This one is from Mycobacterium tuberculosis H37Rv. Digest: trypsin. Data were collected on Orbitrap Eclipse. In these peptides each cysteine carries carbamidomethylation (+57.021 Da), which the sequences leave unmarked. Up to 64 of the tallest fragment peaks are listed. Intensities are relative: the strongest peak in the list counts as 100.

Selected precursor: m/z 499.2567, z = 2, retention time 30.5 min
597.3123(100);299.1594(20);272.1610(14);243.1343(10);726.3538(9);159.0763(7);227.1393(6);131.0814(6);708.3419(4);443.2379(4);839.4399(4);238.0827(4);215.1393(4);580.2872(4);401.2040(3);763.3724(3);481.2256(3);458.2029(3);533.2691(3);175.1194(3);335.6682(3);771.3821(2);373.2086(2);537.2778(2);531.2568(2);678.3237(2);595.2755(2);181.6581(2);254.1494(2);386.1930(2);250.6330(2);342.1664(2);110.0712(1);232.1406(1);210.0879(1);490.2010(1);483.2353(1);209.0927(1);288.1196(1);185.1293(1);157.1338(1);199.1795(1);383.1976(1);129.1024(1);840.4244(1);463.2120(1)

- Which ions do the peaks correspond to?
    131.0814 a2
  157.1338 int AL-CO
  159.0763 b2
  175.1194 y1
  185.1293 int AL
  215.1393 int LE-CO
  232.1406 y2
  243.1343 int LE
  250.6330 y5++
  254.1494 b3-H2O
  272.1610 b3
  299.1594 y6++
  373.2086 a4
  383.1976 b4-H2O
  401.2040 b4
  443.2379 y4
  483.2353 y5-NH3
  580.2872 y6-NH3
  597.3123 y6
  708.3419 y7-H2O
  726.3538 y7
  839.4399 y8

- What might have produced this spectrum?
  SALEPGPNGR
ID confidence: 0.99

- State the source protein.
  DUF5593 domain-containing protein (A4S10_03817, A0A045KE21), residues 187 to 196; the same sequence is also encoded elsewhere (other genes: 4).

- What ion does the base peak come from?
  The peak at m/z 597.3123 comes from y6, that is, the last 6 residues (PGPNGR), charge 1+.

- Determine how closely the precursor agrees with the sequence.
  The deviation from the calculated m/z of 499.2567 is 0.0 ppm.